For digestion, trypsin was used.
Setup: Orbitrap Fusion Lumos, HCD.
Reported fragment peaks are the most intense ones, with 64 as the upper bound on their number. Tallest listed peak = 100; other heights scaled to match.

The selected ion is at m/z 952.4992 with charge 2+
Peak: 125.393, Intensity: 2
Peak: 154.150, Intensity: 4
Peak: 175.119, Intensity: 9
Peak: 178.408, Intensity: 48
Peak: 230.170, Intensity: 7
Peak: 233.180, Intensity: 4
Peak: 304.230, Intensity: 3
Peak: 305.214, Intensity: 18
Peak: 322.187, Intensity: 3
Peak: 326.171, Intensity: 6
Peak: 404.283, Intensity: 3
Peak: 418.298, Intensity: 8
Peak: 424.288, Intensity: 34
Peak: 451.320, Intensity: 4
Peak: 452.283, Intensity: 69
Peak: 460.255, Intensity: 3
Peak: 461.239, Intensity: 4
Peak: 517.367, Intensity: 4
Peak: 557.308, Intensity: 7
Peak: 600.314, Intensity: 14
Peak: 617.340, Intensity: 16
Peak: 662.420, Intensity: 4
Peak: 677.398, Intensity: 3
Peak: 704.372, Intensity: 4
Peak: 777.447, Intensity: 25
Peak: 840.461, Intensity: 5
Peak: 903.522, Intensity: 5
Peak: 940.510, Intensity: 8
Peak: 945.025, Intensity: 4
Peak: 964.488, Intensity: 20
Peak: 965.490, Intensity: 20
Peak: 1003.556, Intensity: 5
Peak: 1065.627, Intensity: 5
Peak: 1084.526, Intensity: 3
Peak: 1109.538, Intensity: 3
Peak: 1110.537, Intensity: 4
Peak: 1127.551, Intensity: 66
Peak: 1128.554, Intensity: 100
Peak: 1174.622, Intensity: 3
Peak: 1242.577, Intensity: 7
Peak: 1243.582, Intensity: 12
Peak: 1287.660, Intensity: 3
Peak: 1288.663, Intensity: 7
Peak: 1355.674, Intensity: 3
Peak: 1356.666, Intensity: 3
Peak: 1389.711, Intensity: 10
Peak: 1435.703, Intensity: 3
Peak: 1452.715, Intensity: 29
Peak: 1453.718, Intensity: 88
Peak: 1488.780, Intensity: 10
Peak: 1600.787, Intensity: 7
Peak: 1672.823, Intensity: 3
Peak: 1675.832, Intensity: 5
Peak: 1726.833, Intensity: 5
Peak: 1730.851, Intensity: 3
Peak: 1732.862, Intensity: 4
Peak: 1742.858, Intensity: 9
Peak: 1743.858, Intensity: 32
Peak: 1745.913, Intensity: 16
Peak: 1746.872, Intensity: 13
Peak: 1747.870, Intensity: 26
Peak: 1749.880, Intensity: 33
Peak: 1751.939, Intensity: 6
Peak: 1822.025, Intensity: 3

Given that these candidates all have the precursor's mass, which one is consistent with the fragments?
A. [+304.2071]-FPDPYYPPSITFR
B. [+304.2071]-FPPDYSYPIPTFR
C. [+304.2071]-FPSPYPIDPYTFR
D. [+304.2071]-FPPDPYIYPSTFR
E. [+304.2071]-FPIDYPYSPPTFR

E; [+304.2071]-FPIDYPYSPPTFR. b and y ion matches: 5 for A, 5 for B, 5 for C, 5 for D and 14 for E.

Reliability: 0.99
Marked peaks: y1 = 175.119, intact tag = 305.214, y2 = 322.187, int PID = 326.171, a1 = 424.288, b1 = 452.283, y5-NH3 = 600.314, y5 = 617.340, b3 = 662.420, y6 = 704.372, b4 = 777.447, b5 = 940.510, y8 = 964.488, y8 isotope = 965.490, y9-H2O = 1109.538, y9 = 1127.551, y10 = 1242.577, b8 = 1287.660, y11 = 1355.674, y11 isotope = 1356.666, y12 = 1452.715